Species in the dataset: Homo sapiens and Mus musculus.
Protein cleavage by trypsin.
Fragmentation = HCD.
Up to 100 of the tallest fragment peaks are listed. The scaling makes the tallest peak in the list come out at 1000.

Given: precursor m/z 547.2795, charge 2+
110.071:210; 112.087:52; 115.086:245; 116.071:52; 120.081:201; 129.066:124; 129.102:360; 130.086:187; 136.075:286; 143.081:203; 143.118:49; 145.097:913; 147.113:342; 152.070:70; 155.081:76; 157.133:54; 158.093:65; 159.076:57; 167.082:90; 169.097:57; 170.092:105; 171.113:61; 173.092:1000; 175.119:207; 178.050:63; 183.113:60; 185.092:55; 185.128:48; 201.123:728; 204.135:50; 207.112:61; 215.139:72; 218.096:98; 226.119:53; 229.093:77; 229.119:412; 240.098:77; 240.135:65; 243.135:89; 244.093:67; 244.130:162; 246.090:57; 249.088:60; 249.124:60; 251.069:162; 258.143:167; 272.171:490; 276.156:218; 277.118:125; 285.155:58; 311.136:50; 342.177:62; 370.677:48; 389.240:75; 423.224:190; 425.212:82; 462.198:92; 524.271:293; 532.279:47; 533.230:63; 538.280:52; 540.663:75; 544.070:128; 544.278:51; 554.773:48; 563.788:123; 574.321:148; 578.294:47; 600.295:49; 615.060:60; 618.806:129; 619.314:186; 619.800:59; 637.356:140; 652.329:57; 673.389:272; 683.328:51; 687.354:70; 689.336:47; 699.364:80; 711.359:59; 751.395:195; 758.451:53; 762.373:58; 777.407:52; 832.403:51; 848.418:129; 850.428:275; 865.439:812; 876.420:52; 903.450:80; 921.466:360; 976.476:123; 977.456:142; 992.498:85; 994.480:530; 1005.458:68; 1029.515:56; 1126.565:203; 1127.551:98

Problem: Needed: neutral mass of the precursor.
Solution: The calculation (m/z − 1.00728) × 2 returns 1092.544 Da.

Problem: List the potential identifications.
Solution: VENNLTFEK
Confidence in the match: secure, 99%

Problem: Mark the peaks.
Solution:
m/z 147.113: y1 +K
m/z 276.156: y2 +E
m/z 423.224: y3 +F
m/z 524.271: y4 +T
m/z 637.356: y5 +L
m/z 751.395: y6 +N
m/z 865.439: y7 +N
m/z 994.480: y8 +E
m/z 229.119: b2 +VE
m/z 129.102: y1-H2O
m/z 130.086: y1-NH3
m/z 258.143: y2-H2O
m/z 848.418: y7-NH3
m/z 976.476: y8-H2O
m/z 977.456: y8-NH3
m/z 201.123: a2
m/z 538.280: precursor-H2O++
m/z 342.177: int(NNL)
m/z 120.081: imm F

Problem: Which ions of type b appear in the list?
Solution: b2.

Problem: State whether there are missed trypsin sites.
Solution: Missed cleavages: none.